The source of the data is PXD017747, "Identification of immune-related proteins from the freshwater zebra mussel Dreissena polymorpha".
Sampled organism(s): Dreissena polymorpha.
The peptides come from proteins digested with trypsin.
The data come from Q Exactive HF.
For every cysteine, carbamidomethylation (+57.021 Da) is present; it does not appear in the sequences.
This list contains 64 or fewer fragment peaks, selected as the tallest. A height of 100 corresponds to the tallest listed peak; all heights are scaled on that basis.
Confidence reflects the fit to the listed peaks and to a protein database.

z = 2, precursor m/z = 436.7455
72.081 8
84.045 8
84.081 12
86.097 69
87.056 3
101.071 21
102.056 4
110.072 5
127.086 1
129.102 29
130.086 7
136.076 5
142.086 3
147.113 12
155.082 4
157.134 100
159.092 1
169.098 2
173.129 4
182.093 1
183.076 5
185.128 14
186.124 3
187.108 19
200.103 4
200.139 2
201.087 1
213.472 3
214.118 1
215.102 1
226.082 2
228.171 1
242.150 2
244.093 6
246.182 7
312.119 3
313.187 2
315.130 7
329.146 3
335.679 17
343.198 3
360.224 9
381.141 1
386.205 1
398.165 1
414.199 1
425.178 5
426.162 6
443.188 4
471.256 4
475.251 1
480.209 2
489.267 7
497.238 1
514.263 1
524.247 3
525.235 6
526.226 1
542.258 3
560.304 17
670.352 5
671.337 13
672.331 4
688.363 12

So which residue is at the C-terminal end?
K, that is, lysine.

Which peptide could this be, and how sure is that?
AIQAENVK 99%

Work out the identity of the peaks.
[(72.081, "imm. V"), (84.045, "imm. E-H2O"), (84.081, "imm. K-NH3"), (86.097, "imm. L/I"), (87.056, "imm. N"), (101.071, "imm. Q"), (102.056, "imm. E"), (129.102, "y1-H2O"), (130.086, "y1-NH3"), (147.113, "y1"), (157.134, "a2"), (183.076, "internal AE-H2O"), (185.128, "b2"), (186.124, "internal NV-CO"), (200.103, "internal QA"), (201.087, "internal AE"), (214.118, "internal NV"), (226.082, "internal EN-H2O"), (228.171, "y2-H2O"), (242.150, "internal IQ"), (244.093, "internal EN"), (246.182, "y2"), (313.187, "b3"), (315.130, "internal AEN"), (329.146, "internal QAE"), (335.679, "y6-H2O++"), (343.198, "y3-NH3"), (360.224, "y3"), (414.199, "internal AENV"), (443.188, "internal QAEN"), (471.256, "y4-H2O"), (489.267, "y4"), (560.304, "y5"), (670.352, "y6-H2O"), (671.337, "y6-NH3"), (688.363, "y6")]